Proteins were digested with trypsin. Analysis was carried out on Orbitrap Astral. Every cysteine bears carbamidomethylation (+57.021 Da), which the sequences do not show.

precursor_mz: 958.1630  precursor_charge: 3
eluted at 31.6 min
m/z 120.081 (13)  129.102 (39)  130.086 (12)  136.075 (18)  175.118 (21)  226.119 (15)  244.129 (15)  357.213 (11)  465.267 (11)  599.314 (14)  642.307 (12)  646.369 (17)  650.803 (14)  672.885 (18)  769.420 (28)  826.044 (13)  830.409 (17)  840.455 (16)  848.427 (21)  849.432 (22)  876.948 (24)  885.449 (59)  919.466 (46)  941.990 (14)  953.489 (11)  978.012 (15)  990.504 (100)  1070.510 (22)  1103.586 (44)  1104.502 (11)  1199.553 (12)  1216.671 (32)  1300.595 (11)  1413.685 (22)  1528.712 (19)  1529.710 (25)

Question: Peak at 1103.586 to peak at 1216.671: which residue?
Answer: It works out to 113.085, which fits leucine or isoleucine (L/I) (residue mass 113.084).

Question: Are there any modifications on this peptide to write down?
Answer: Nope.

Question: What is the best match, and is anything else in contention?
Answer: IERAEAVADDETLDKLIAASDAVMVAR, almost certain, 99%

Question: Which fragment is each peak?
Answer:
ion	m/z
y10	990.504
b16(2+)	885.449
y9	919.466
y11	1103.586
y12	1216.671
b7	769.420
b14 13C	1529.710
b10	1070.510
b13	1413.685
y8 13C	849.432
y8	848.427
y1	175.118
b14	1528.712
y13(2+)	672.885
y6	646.369
b8	840.455
internal DK	244.129
b12(2+)	650.803
b17(2+)	941.990
b5	599.314
b11	1199.553
internal LDK	357.213
b12	1300.595